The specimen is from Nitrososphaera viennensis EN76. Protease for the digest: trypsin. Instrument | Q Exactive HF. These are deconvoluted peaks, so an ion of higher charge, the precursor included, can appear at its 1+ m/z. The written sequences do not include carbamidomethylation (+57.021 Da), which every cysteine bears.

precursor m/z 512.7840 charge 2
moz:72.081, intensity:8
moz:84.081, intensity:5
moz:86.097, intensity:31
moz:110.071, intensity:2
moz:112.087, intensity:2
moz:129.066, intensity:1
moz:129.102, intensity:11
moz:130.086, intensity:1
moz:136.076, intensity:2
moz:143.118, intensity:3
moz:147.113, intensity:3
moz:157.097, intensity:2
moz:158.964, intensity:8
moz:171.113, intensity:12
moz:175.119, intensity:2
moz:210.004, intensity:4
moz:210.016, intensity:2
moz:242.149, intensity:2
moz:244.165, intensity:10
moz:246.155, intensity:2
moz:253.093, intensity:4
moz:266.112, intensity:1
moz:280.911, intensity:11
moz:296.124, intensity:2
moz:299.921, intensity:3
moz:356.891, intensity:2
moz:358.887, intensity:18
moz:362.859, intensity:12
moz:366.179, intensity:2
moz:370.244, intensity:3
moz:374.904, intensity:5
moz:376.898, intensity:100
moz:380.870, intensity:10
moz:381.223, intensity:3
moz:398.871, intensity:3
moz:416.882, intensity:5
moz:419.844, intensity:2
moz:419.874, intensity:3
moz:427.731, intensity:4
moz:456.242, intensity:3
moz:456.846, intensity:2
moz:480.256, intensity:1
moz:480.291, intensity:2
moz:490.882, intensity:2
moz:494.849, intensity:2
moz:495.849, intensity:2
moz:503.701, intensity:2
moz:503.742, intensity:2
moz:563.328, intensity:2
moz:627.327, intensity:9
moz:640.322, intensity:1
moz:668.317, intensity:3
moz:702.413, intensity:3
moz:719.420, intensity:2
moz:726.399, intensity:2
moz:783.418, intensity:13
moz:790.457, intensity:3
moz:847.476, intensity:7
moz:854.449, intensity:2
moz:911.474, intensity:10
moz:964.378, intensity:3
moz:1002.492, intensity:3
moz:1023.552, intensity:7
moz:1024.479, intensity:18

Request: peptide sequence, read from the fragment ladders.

The precursor ion (m/z 512.7840, charge 2+) has a neutral mass of 1023.553 Da.

y series (read from the C-terminus; start 19.018, water plus a proton):
y1 147.113: +128.095 = K
y2 244.165: +97.052 = P
y3 381.223: +137.058 = H
y4 480.291: +99.068 = V
y5 627.327: +147.036 = M(+15.99)
y6 726.399: +99.072 = V
y7 783.418: +57.019 = G
y8 854.449: +71.031 = A
y9 911.474: +57.025 = G
Delta (MH+ - last y): 113.09 = L/I

The b series goes from the N-terminus, and its starting value is a proton (1.007):
b2 171.113: +170.106 = a gap that may be A + V, or G + L/I (this step gives no order)
b3 242.149: +71.036 = A

It matches LGAGVM(+15.99)VHPK, which is 1023.554 Da by calculation. The steps do not tell L from I, so the letters chosen there are not shown by the ladders.

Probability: 0.99
Marked peaks:
86.097,immonium L/I
783.418,y7+
171.113,b2+
129.102,y1-H2O+
911.474,y9+
244.165,y2+
627.327,y5+
72.081,immonium V
847.476,y9-CH4SO+
84.081,immonium K-NH3
427.731,y8++
143.118,a2+
147.113,y1+
790.457,y8-CH4SO+
456.242,y9++
381.223,y3+
480.291,y4+
719.420,y7-CH4SO+
726.399,y6+
110.071,immonium H
242.149,b3+
563.328,y5-CH4SO+
854.449,y8+
130.086,y1-NH3+